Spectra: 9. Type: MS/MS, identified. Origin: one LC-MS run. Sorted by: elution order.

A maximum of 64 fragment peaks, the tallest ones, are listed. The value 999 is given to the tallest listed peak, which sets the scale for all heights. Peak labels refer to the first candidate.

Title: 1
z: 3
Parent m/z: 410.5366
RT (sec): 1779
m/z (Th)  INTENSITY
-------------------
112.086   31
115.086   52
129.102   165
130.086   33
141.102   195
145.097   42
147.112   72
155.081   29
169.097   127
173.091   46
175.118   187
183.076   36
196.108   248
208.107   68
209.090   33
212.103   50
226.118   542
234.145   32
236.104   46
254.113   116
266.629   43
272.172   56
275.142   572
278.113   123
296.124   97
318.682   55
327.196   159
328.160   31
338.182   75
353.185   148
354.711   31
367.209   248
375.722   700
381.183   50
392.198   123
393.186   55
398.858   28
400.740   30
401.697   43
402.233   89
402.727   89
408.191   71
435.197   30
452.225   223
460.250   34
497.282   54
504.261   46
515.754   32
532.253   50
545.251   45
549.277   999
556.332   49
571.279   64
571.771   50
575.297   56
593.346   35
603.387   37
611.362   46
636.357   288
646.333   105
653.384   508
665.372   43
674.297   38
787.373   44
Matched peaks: 147.112 is y1 +K, 234.145 is y2 +S, 408.191 is y3 +C[+71.0371], 545.251 is y4 +H, 674.297 is y5 +E, 787.373 is y6 +L, 515.754 is y8(2+) +DK, 129.102 is y1-H2O, 130.086 is y1-NH3, 183.076 is b2-NH3
Ranking:
- AQDKLEHC[+71.0371]SK (prob. 90%)

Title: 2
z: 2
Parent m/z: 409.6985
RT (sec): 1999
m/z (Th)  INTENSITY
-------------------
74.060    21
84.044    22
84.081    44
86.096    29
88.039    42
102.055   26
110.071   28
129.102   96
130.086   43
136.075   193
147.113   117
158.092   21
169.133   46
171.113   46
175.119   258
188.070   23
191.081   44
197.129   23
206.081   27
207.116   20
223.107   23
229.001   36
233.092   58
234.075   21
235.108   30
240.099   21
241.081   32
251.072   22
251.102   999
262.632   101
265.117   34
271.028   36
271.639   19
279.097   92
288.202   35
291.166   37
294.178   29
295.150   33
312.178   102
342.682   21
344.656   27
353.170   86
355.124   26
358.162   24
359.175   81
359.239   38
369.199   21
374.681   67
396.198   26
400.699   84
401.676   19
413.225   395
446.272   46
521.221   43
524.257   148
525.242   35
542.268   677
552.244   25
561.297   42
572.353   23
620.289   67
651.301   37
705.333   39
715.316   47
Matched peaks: 147.113 is y1 +K, 291.166 is y3 +SG, 521.221 is y5 +DD, 620.289 is y6 +V, 359.175 is y7(2+) +P, 129.102 is y1-H2O, 130.086 is y1-NH3, 74.060 is a1, 171.113 is a2, 84.081 is Imm-K-NH3, 88.039 is Imm-D
Ranking:
- TPVDDSGK (prob. 90%)

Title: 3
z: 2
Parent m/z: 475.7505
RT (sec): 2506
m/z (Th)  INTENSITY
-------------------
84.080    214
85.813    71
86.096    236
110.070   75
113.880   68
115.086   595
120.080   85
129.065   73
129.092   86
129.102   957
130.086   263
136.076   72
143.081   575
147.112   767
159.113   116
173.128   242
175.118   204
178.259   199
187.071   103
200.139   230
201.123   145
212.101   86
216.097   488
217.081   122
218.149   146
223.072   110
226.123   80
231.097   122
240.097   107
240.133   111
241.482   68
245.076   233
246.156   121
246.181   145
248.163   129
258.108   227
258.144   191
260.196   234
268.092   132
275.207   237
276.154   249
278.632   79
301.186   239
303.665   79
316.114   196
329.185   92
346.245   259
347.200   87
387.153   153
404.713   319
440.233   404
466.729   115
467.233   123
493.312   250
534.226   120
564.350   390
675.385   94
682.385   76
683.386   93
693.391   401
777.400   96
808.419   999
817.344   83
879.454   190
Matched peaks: 147.112 is y1 +K, 275.207 is y2 +K, 346.245 is y3 +A, 493.312 is y4 +F, 564.350 is y5 +A, 693.391 is y6 +E, 347.200 is y6(2+), 808.419 is y7 +D, 404.713 is y7(2+), 879.454 is y8 +A, 440.233 is y8(2+), 143.081 is b2 +AA, 258.108 is b3 +D, 387.153 is b4 +E, 129.102 is y1-H2O, 130.086 is y1-NH3, 675.385 is y6-H2O, 240.097 is b3-H2O, 115.086 is a2, 467.233 is precursor-NH3(2+), 187.071 is int(AD), 200.139 is int(AK), 217.081 is int(DE-CO), 245.076 is int(DE), 316.114 is int(ADE), 84.080 is Imm-K-NH3, 120.080 is Imm-F
Ranking:
- AADEAFAKK (prob. 99%)

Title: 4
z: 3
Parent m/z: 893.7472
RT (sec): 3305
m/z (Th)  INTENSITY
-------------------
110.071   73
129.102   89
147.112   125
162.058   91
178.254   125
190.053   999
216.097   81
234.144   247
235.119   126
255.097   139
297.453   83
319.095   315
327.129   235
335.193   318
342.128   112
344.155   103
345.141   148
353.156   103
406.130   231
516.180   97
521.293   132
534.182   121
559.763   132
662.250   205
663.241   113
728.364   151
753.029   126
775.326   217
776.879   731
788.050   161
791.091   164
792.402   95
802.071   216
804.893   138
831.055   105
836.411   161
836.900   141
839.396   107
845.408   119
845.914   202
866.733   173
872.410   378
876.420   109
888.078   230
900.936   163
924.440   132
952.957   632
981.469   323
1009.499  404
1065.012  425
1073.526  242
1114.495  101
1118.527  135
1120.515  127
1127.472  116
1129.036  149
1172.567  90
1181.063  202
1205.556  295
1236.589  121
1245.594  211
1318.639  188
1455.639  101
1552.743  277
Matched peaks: 147.112 is y1 +K, 234.144 is y2 +S, 335.193 is y3 +T, 521.293 is y5 +SV, 924.440 is y9, 981.469 is y10 +G, 1118.527 is y11 +H, 559.763 is y11(2+), 1205.556 is y12 +S, 1318.639 is y13 +I, 728.364 is y14(2+) +H, 1552.743 is y15 +P, 776.879 is y15(2+), 845.408 is y16(2+) +H, 952.957 is y18(2+) +SQ, 1009.499 is y19(2+) +L, 1073.526 is y20(2+) +Q, 1181.063 is y22(2+) +SQ, 1245.594 is y23(2+) +E, 190.053 is b1 +[+42.0106]-M[+15.9949], 319.095 is b2 +E, 406.130 is b3 +S, 534.182 is b4 +Q, 662.250 is b5 +Q, 775.326 is b6 +L, 1127.472 is b9 +SQH, 129.102 is y1-H2O, 836.411 is y16-H2O(2+), 836.900 is y16-NH3(2+), 900.936 is y17-NH3(2+), 1065.012 is y20-NH3(2+), 1129.036 is y21-NH3(2+), 1172.567 is y22-NH3(2+), 1236.589 is y23-H2O(2+), 255.097 is b2-CH4SO, 342.128 is b3-CH4SO, 516.180 is b4-H2O, 1114.495 is b20-H2O(2+), 162.058 is a1, 872.410 is precursor-CH4SO(3+), 888.078 is precursor-NH3(3+), 216.097 is int(SQ), 235.119 is int(HP), 327.129 is int(ESQ-H2O), 344.155 is int(SQQ), 345.141 is int(ESQ), 353.156 is int(SQH), 110.071 is Imm-H, 845.914 is y16(2+) 13C
Ranking:
- [+42.0106]-M[+15.9949]ESQQLSQHPHISHGSAC[+71.0371]ASVTSK (prob. 90%)

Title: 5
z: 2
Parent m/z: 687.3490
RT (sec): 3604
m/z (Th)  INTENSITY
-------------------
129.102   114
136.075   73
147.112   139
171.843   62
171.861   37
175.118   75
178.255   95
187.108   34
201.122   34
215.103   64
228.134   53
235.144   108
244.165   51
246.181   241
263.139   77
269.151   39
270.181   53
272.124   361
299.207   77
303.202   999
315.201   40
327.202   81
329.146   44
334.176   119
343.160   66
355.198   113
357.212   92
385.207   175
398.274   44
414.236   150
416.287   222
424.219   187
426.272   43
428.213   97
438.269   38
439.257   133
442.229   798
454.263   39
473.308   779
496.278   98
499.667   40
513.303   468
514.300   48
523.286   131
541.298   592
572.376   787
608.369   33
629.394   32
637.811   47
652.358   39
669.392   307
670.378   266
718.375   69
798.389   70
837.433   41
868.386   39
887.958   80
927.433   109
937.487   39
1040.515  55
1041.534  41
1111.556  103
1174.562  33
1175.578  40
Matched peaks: 147.112 is y1 +K, 244.165 is y2 +P, 315.201 is y3 +A, 798.389 is y7, 927.433 is y8 +E, 1040.515 is y9 +I, 1111.556 is y10 +A, 637.811 is y11(2+) +Y, 263.139 is b2 +VY, 334.176 is b3 +A, 129.102 is y1-H2O, 235.144 is a2, 136.075 is Imm-Y
Ranking:
- VYAIEATC[+71.0371]HAPK (prob. 90%)

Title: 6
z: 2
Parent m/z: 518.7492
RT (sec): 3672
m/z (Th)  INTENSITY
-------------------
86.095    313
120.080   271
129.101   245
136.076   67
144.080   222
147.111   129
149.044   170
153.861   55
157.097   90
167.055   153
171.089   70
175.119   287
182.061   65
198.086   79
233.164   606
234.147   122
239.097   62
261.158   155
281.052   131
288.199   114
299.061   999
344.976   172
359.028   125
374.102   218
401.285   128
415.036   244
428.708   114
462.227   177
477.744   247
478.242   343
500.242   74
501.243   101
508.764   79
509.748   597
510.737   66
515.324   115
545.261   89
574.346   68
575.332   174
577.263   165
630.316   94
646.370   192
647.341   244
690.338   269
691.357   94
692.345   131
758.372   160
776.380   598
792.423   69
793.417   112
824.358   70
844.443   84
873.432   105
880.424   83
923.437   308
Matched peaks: 175.119 is y1 +R, 288.199 is y2 +I, 401.285 is y3 +L, 575.332 is y4 +C[+71.0371], 646.370 is y5 +A, 776.380 is y6-NH3, 374.102 is b3-NH3, 509.748 is precursor-H2O(2+), 86.095 is Imm-L/I
Ranking:
- QDM[+15.9949]AC[+71.0371]LIR (prob. 90%)

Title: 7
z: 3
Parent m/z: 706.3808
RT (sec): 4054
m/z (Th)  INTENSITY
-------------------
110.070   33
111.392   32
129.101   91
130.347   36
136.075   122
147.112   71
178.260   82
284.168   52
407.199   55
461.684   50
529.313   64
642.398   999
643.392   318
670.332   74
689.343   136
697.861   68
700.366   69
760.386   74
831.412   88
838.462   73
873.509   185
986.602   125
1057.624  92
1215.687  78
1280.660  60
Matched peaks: 147.112 is y1 +K, 873.509 is y7, 986.602 is y8 +I, 1057.624 is y9 +A, 529.313 is y9(2+), 1215.687 is y11 +GT, 831.412 is b8, 129.101 is y1-H2O, 407.199 is b8-H2O(2+), 700.366 is precursor-H2O(3+)
Ranking:
- KTM(ox)QPGTAAGTAINEEILKK (prob. 90%)

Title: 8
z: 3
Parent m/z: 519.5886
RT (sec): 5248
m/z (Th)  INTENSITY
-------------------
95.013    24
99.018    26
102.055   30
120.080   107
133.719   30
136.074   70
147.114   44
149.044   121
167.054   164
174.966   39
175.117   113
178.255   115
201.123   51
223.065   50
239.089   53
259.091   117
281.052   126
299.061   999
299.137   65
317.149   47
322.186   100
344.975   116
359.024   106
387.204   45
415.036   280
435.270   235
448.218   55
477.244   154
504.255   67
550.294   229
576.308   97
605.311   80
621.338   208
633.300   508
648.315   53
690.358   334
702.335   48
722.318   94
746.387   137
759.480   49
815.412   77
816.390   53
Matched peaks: 175.117 is y1 +R, 322.186 is y2 +F, 435.270 is y3 +L, 550.294 is y4 +D, 504.255 is b4, 633.300 is b5 +E, 317.149 is b5(2+), 746.387 is b6 +L, 102.055 is Imm-E, 120.080 is Imm-F
Ranking:
- ARFEELC[+71.0371]SDLFR (prob. 90%)

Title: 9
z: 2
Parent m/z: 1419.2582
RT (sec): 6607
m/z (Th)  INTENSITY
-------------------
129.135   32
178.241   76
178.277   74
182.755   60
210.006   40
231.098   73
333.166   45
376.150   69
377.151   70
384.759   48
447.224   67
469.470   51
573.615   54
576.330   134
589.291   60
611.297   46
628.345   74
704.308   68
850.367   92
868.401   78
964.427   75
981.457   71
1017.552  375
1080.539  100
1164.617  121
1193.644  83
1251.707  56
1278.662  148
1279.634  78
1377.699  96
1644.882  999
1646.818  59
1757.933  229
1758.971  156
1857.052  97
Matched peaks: 576.330 is y5, 1017.552 is y10, 1164.617 is y11 +F, 1278.662 is y12 +N, 1644.882 is y16, 1857.052 is y18 +VL, 981.457 is b9, 1080.539 is b10 +V, 850.367 is b8-H2O, 964.427 is b9-NH3, 628.345 is int(PGLVNF)
Ranking:
- GGLTYNDFLVLPGLVNFPSSAVSLQTK (prob. 90%)

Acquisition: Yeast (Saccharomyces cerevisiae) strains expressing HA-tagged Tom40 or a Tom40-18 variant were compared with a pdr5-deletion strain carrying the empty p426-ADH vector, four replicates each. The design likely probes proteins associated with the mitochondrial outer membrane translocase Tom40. The sample: organism: Saccharomyces cerevisiae. Cleavage enzyme: trypsin. How were the ions fragmented? By HCD.